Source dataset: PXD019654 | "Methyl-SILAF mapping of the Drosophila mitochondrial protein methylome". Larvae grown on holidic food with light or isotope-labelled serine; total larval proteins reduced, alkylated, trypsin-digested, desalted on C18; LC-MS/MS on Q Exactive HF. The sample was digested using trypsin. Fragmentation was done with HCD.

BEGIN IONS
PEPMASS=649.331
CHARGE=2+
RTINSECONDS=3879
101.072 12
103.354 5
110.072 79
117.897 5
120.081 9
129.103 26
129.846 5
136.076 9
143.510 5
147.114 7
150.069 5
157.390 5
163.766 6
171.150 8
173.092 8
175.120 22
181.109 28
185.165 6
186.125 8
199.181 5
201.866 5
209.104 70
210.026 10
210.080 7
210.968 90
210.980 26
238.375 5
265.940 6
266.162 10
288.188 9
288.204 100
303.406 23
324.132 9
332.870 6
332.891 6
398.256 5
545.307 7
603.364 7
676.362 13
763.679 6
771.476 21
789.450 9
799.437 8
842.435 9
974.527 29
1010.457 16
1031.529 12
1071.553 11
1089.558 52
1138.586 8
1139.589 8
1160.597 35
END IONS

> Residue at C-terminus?
Arginine (R).

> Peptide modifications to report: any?
Yes. Mods: deamidation on N3.

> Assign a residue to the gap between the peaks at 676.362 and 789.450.
A residue mass of 113.084, that of leucine or isoleucine (L/I), matches the observed gap of 113.088.

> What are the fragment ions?
175.120 [y1 +R] | 288.204 [y2 +L] | 676.362 [y6] | 789.450 [y7 +I] | 974.527 [y9 +GQ] | 1089.558 [y10 +N(deam)] | 1160.597 [y11 +A] | 209.104 [b2 +HA] | 324.132 [b3 +N(deam)] | 1010.457 [b10] | 1071.553 [y10-18] | 181.109 [a2] | 173.092 [internal TA] | 101.072 [imm(Q)] | 110.072 [imm(H)]

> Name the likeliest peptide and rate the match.
HAN(deam)GQITTADLR
Assignment confidence: 99%

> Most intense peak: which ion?
It is y2 at m/z 288.204: the last 2 residues (LR), charge 1+.